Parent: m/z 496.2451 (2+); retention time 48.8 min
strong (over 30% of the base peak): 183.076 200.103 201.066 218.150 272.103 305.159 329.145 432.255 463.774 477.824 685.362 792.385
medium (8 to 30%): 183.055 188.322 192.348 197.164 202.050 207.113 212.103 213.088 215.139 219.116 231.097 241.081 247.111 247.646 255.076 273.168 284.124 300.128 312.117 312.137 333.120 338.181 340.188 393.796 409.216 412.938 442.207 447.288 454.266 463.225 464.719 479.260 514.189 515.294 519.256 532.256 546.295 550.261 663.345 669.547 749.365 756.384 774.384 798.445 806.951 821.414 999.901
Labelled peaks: 218.150 = y_2 | 550.261 = y_5 | 663.345 = y_6 | 792.385 = y_7 | 200.103 = b_2 | 329.145 = b_3 | 774.384 = y_7-18 | 183.076 = b_2-17 | 312.117 = b_3-17 | 333.120 = internal GGW(+31.99)
Sequences that fit: {"AQELGGW(+31.99)AK": 0.85}
Monoisotopic mass: 990.4771 Da; Precursor mass error: -1.4 ppm; Share of listed intensity explained: 30%; Backbone bonds with an ion: 4 of 8; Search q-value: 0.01; From protein: Heterodisulfide reductase, subunit A/hydrogenase, delta subunit, putative (CT0867, Q8KE25); Species: Chlorobaculum tepidum; Stretches of unproven order: A1-Q2, G5-W7, A8-K9

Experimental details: The sample comes from Chlorobaculum tepidum TLS. Protease: trypsin. Fragmented by HCD.